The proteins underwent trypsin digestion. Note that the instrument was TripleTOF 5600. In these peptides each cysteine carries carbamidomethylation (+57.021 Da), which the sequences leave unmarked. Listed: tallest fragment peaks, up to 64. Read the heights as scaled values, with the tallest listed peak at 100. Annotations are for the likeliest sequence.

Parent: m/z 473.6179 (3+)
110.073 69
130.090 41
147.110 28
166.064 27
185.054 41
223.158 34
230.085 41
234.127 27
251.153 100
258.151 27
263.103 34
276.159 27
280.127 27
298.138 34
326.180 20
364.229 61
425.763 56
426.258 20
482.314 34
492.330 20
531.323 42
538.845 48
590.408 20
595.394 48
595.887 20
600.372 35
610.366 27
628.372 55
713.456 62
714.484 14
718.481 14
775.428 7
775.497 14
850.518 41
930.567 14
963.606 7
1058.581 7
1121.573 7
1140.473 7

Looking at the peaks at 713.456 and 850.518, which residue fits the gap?
It works out to 137.062, which fits histidine (H) (residue mass 137.059).

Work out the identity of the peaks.
* 147.110 = y1
* 276.159 = y2
* 600.372 = y5
* 713.456 = y6
* 850.518 = y7
* 425.763 = y7^2+
* 963.606 = y8
* 538.845 = y9^2+
* 595.394 = y10^2+
* 492.330 = int(LHLK)
* 110.073 = immonium H

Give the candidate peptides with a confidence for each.
DNLLLHLKPVEK
Match probability: 0.99

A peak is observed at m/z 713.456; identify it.
m/z 713.456 is labelled y6, which refers to the last 6 residues (LKPVEK), charge 1+.

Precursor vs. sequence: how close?
Expected m/z 473.6170; deviation +1.8 ppm.

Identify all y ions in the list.
y1, y2, y5, y6, y7, y8, y9 and y10.